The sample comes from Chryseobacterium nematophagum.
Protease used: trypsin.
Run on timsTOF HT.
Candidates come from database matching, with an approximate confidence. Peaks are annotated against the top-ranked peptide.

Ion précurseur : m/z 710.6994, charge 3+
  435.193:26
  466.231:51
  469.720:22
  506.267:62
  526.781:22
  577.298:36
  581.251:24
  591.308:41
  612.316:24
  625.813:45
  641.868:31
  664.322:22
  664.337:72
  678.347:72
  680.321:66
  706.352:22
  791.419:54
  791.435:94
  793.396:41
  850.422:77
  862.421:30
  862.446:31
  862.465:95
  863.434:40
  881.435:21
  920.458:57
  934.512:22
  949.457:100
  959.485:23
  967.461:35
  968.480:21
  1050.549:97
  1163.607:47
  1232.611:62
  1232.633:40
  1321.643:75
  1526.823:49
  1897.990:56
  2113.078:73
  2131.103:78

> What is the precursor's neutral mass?
Neutral mass: 2129.076 Da; formula: (m/z − 1.00728) × 3.

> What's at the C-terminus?
Lysine (K).

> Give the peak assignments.
506.267,y4
577.298,y5
678.347,y6
791.435,y7
862.465,y8
1050.549,y10
1163.607,y11
581.251,b6
680.321,b7
793.396,b8
967.461,b10
591.308,b12(2+)
1232.633,y12-18
862.421,b9-18
949.457,b10-18
625.813,b13-18(2+)
1321.643,b14-18

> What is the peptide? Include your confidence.
SAHPMGVLSSLTSALTAFN[Deamidated]PK
Confidence in the match: high, 95%

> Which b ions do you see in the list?
b6, b7, b8, b10 and b12.

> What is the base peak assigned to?
m/z 949.457, ion b10-18, the first 10 residues (SAHPMGVLSS), charge 1+ after loss of water.

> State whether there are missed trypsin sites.
Zero missed sites.

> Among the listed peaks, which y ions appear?
y4, y5, y6, y7, y8, y10 and y11.